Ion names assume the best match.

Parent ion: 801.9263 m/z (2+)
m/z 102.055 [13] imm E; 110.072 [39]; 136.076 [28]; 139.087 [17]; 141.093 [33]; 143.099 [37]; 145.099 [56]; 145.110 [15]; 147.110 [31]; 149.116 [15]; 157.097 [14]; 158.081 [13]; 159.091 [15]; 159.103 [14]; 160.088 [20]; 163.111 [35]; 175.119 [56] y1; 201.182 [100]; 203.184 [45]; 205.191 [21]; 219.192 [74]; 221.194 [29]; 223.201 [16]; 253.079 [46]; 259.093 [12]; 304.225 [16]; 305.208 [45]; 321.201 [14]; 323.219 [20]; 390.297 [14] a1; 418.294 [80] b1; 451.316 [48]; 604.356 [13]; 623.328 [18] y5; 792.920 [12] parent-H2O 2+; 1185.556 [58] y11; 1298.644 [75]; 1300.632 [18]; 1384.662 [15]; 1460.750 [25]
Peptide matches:
1) (+304.21)-LGTTSSELGFMR (0.65)
Measured neutral mass: 1601.838 Da

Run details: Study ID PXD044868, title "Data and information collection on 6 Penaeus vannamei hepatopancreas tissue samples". The sample comes from Penaeus vannamei. Sample conditions: material: hepatopancreas; treatment: white spot syndrome virus infection; time: 12 h post infection. Proteolysis was carried out with trypsin. Run on Q Exactive HF.